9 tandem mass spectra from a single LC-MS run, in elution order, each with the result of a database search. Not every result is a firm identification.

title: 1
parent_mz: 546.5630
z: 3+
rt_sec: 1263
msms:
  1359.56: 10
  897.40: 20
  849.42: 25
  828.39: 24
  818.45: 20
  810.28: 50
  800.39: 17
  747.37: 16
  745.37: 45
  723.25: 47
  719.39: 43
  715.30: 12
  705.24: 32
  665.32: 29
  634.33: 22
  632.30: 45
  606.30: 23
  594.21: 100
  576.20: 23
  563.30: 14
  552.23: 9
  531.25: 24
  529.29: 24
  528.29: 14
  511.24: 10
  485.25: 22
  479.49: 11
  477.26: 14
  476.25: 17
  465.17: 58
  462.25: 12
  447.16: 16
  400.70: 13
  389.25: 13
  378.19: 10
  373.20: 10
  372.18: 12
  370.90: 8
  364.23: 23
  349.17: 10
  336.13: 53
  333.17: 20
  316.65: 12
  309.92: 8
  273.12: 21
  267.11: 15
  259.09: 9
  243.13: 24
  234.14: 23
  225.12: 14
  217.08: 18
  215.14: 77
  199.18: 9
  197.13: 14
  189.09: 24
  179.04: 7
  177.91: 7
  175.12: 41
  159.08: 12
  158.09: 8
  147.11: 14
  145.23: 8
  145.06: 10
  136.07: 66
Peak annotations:
175.12 → y1
336.13 → y2
465.17 → y3
594.21 → y4
723.25 → y5
810.28 → y6
364.23 → b3
665.32 → b6
828.39 → b7
158.09 → y1-17
447.16 → y3-18
576.20 → y4-18
705.24 → y5-18
897.40 → b8-18
199.18 → a2
800.39 → a7
136.07 → imm(Y)
Best candidate: IIHEDGYSEEEC[+58.0055]R
Reliability: probable, 90%
Alternative assignments: -

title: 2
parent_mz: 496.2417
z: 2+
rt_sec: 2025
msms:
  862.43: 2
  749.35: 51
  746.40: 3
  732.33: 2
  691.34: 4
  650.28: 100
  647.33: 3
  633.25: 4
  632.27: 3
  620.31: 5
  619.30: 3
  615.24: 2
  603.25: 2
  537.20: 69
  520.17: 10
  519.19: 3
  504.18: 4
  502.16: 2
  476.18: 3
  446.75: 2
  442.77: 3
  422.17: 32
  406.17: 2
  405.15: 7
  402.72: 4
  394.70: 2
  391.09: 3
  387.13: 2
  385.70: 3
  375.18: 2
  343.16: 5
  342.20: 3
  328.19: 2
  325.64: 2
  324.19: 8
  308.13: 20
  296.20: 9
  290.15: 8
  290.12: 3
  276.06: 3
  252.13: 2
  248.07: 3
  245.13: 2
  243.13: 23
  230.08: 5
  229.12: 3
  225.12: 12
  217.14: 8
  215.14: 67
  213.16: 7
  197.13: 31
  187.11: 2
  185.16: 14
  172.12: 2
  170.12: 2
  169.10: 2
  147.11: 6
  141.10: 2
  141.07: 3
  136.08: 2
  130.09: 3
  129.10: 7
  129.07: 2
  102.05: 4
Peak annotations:
147.11 → y1
308.13 → y2
422.17 → y3
537.20 → y4
650.28 → y5
325.64 → y5^2+
749.35 → y6
375.18 → y6^2+
862.43 → y7
243.13 → b2
342.20 → b3
129.10 → y1-18
130.09 → y1-17
290.12 → y2-18
405.15 → y3-17
519.19 → y4-18
520.17 → y4-17
632.27 → y5-18
633.25 → y5-17
225.12 → b2-18
324.19 → b3-18
102.05 → a1
215.14 → a2
185.16 → internal LV-28
213.16 → internal LV
229.12 → internal LD
230.08 → internal DN
248.07 → internal NC[+58.0055]-28
276.06 → internal NC[+58.0055]
328.19 → internal VLD
343.16 → internal LDN
391.09 → internal DNC[+58.0055]
504.18 → internal LDNC[+58.0055]
Best candidate: ELVLDNC[+58.0055]K
Reliability: probable, 90%
Alternative assignments: -

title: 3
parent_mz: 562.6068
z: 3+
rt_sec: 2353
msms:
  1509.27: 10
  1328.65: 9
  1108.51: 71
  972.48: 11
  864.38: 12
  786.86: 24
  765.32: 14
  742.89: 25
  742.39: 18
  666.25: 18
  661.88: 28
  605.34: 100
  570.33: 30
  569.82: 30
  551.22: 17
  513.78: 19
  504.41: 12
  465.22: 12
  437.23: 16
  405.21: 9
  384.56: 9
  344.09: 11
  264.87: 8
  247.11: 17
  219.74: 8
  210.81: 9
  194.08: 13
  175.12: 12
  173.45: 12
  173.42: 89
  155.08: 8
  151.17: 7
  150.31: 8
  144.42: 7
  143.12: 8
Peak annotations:
175.12 → y1
551.22 → y4
666.25 → y5
765.32 → y6
864.38 → y7
1108.51 → y9
786.86 → y14^2+
143.12 → a2
Best candidate: LGAQAHPFVVDC[+58.0055]SQR
Reliability: probable, 90%
Alternative assignments: -

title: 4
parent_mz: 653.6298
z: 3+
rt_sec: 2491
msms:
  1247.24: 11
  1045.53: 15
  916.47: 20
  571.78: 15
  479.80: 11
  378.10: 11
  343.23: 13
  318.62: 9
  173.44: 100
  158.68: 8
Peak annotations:
343.23 → y3
916.47 → y9
1045.53 → y10
571.78 → y11^2+
Best candidate: NQQEGVC[+58.0055]PEGSIDNSPVK
Reliability: uncertain, 60%
Alternative assignments: -

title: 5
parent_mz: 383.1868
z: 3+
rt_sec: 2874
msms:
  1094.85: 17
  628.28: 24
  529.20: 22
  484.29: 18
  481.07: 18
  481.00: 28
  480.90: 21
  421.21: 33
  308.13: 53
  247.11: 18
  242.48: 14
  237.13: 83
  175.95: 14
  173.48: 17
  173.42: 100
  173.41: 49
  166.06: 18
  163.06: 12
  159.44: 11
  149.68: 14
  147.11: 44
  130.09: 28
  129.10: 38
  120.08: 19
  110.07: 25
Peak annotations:
147.11 → y1
308.13 → y2
421.21 → y3
237.13 → b2
628.28 → b5
129.10 → y1-18
130.09 → y1-17
529.20 → internal HFED
110.07 → imm(H)
120.08 → imm(F)
Best candidate: VHFEDVLC[+58.0055]K
Reliability: probable, 90%
Alternative assignments: -

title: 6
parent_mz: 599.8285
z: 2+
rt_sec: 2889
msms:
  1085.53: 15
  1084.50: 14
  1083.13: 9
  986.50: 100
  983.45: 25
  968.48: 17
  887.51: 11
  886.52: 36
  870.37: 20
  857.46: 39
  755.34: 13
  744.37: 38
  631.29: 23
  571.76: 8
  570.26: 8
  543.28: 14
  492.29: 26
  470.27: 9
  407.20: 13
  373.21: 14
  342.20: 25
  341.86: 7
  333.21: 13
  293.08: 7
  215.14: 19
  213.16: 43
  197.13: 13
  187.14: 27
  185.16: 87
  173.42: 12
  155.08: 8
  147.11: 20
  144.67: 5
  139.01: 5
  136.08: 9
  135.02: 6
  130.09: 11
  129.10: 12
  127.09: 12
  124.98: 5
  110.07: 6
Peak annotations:
147.11 → y1
333.21 → y3
470.27 → y4
631.29 → y5
744.37 → y6
857.46 → y7
986.50 → y8
543.28 → y9^2+
213.16 → b2
342.20 → b3
129.10 → y1-18
130.09 → y1-17
968.48 → y8-18
185.16 → a2
110.07 → imm(H)
Best candidate: LVELLC[+58.0055]HSVK
Reliability: probable, 90%
Alternative assignments: -

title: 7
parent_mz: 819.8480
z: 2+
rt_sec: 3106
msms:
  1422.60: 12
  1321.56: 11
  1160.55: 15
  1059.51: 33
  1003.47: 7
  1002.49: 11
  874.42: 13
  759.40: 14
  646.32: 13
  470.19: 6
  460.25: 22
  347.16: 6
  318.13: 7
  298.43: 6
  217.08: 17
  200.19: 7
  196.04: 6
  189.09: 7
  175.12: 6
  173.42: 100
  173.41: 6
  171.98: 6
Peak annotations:
175.12 → y1
347.16 → y3
460.25 → y4
646.32 → y6
759.40 → y7
874.42 → y8
1002.49 → y9
1059.51 → y10
1160.55 → y11
1321.56 → y12
1422.60 → y13
217.08 → b2
318.13 → b3
189.09 → a2
Best candidate: SETC[+58.0055]TGQDLADLGDR
Reliability: probable, 90%
Alternative assignments: -

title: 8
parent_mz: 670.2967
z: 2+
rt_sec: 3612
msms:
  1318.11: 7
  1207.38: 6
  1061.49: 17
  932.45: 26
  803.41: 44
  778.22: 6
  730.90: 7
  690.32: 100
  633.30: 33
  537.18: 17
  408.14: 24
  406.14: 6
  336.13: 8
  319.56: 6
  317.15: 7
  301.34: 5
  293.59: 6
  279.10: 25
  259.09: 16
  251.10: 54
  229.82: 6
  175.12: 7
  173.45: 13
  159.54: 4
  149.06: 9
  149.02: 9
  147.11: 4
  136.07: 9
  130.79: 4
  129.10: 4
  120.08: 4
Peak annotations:
175.12 → y1
336.13 → y2
633.30 → y5
317.15 → y5^2+
690.32 → y6
803.41 → y7
932.45 → y8
1061.49 → y9
279.10 → b2
408.14 → b3
537.18 → b4
251.10 → a2
259.09 → internal EE
136.07 → imm(Y)
Best candidate: DYEEIGPSIC[+58.0055]R
Reliability: probable, 90%
Alternative assignments: -

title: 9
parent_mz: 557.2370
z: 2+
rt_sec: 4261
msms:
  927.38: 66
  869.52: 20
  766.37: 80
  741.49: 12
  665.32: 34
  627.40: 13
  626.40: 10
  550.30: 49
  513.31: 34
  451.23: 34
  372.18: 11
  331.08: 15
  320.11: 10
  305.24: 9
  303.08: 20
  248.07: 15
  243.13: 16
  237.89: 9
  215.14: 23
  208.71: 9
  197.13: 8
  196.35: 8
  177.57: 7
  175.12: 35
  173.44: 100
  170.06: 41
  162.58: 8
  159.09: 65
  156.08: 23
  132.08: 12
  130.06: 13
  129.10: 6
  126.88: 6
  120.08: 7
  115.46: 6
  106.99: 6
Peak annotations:
175.12 → y1
451.23 → y3
550.30 → y4
665.32 → y5
766.37 → y6
927.38 → y7
320.11 → a2
120.08 → imm(F)
159.09 → imm(W)
Best candidate: WC[+58.0055]TDVFER
Reliability: probable, 90%
Alternative assignments: -

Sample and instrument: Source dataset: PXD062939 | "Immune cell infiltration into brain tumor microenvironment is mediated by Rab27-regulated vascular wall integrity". Sample origin: Mus musculus. The study asks how the small GTPase Rab27 shapes brain vascular integrity and immune cell entry into brain tumors. CD31-positive endothelial cells were sorted from brains of Rab27a/b double heterozygous and double knockout mice, from normal brain and from GL261 glioma tumors, and compared by label-free proteomics. Conditions of this sample: genotype: Rab27a/b double heterozygous; time: 3 months of age. The digest was prepared with trypsin. The instrument in this experiment was Orbitrap Fusion.